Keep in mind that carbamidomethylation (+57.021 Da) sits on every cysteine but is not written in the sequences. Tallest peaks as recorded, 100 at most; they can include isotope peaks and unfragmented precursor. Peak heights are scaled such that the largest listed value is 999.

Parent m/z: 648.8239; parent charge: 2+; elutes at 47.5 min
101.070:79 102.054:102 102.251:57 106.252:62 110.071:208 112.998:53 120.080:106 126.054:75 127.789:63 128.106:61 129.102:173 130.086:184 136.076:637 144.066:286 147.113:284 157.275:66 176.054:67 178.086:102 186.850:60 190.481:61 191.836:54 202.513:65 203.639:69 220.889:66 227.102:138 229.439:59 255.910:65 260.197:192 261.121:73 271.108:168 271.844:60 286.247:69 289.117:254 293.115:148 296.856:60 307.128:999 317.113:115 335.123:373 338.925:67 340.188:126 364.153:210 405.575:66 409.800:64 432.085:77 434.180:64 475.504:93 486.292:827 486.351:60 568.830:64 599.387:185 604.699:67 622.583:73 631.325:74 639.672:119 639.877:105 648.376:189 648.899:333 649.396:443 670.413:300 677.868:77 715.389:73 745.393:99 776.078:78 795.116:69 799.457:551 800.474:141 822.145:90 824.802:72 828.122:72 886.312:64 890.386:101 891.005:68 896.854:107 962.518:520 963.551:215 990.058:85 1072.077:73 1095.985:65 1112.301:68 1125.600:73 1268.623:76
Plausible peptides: {"(+42.01)-EYYEALPELK": "99%"}
Modified residues: acetylation on the N-terminus | Mass error: +3.6 ppm | Matched intensity: 51% | From protein: Glycogen phosphorylase, liver form (PYGL, P06737) | Location: 731-740 | Organism: Homo sapiens
Annotation: {"102.054": "immonium E", "129.102": "y1-H2O", "130.086": "y1-NH3", "136.076": "immonium Y", "144.066": "a1", "147.113": "y1", "227.102": "int PE", "260.197": "y2", "293.115": "int YE", "307.128": "a2", "317.113": "b2-H2O", "335.123": "b2", "340.188": "int LPE", "364.153": "int YEA", "486.292": "y4", "670.413": "y6", "799.457": "y7", "890.386": "b7-H2O", "962.518": "y8"}

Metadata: Origin (species): Homo sapiens. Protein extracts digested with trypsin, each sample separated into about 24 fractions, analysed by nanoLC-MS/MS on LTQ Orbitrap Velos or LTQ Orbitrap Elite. The protease used was trypsin. Precursors were fragmented using HCD.